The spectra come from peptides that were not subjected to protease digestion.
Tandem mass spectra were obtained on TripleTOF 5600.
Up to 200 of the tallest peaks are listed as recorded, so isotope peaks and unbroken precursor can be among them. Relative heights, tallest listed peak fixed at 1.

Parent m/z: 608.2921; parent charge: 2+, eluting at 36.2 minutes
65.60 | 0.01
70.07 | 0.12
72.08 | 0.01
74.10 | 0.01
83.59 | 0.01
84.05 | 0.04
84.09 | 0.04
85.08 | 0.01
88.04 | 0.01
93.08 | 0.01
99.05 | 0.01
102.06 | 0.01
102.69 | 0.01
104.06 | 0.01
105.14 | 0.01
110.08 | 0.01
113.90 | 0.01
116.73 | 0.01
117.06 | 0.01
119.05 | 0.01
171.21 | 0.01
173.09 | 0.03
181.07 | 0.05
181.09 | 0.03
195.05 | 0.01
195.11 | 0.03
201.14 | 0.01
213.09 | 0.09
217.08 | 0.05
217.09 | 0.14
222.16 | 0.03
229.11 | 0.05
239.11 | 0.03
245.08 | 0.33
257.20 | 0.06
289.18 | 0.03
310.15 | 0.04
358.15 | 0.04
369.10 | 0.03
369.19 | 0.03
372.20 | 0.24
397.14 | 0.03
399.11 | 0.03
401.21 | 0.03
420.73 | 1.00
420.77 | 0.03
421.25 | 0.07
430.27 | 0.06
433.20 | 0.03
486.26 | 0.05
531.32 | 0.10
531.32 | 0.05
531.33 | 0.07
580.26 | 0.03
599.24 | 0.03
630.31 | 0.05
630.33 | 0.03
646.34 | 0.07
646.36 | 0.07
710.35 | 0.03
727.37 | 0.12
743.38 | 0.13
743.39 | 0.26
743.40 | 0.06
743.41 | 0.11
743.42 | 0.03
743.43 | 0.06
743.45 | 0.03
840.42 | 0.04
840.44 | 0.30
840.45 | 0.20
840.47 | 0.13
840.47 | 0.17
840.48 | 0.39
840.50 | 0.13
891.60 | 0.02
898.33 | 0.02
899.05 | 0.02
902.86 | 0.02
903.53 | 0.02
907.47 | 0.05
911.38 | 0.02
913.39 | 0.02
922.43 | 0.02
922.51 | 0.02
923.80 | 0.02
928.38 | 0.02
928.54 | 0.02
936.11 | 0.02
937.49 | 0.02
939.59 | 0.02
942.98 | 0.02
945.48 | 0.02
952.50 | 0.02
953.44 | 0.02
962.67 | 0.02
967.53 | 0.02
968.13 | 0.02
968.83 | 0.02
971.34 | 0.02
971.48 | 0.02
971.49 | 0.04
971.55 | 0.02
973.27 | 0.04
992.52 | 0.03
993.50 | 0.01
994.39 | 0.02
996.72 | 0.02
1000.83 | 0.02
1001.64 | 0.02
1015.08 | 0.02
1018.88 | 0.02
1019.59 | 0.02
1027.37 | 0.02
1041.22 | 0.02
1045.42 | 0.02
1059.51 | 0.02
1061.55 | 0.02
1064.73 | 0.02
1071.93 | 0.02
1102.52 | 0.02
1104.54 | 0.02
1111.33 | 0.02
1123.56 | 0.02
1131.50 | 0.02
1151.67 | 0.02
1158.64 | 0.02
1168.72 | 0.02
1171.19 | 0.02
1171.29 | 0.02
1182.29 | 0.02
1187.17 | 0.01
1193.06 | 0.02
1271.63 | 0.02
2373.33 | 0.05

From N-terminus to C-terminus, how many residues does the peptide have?
11 residues.

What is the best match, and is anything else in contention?
  DEMPPDTAARL | confident, 99%

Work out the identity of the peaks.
{"430.27": "y4", "531.32": "y5 +T", "646.34": "y6 +D", "743.40": "y7 +P", "372.20": "y7++", "840.45": "y8 +P", "420.73": "y8++", "971.49": "y9 +M", "486.26": "y9++", "245.08": "b2 +DE", "928.38": "b9", "217.09": "a2"}

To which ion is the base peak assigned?
The peak at m/z 420.73 is assigned to y8++, which represents the last 8 residues (PPDTAARL), charge 2+.